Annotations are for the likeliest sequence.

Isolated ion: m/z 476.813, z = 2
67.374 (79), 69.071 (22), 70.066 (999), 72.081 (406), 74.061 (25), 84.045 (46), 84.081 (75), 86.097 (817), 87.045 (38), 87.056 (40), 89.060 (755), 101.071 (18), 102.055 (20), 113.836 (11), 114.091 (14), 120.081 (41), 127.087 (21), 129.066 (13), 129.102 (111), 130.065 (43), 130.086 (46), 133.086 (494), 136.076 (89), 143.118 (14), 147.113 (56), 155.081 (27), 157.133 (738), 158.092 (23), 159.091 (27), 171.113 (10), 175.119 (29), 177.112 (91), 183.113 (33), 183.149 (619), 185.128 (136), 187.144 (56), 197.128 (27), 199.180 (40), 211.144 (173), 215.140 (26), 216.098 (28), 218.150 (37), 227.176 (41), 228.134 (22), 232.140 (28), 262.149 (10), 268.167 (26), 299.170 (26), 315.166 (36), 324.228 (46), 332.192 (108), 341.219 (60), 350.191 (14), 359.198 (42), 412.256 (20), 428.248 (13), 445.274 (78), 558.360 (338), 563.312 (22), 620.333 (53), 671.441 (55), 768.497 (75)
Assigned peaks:
ion	m/z
imm(P)	70.066
imm(K-NH3)	84.081
imm(L/I)	86.097
imm(N)	87.056
y1-H2O	129.102
y1-NH3	130.086
y1	147.113
a2	157.133
int IP-CO	183.149
b2	185.128
int IL-CO	199.180
int IP	211.144
y2	218.150
int IL	227.176
int IN	228.134
int INA	299.170
y3-NH3	315.166
int IPI	324.228
y3	332.192
int LIN	341.219
int LINA	412.256
y4-NH3	428.248
y4	445.274
y5	558.360
y6	671.441
y7	768.497
Best hit: AIPILINAK (99%)
Elemental formula: C45H81N11O11 | Monoisotopic mass: 951.6117 Da | Matched intensity: 64% | Cleavages seen: 7 of 8 | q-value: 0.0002 | From protein: Gamma-glutamyl phosphate reductase (proA, A0A0B6AKC6) | Position in protein: 246-254 | Species: Priestia megaterium | Neutral mass: 951.611 Da

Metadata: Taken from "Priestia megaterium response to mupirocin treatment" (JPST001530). Organism(s): Priestia megaterium NBRC 15308 = ATCC 14581. Conditions of this sample: strain: NBRC 15308 (ATCC 14581). The proteins had been digested by trypsin. The data come from Q Exactive.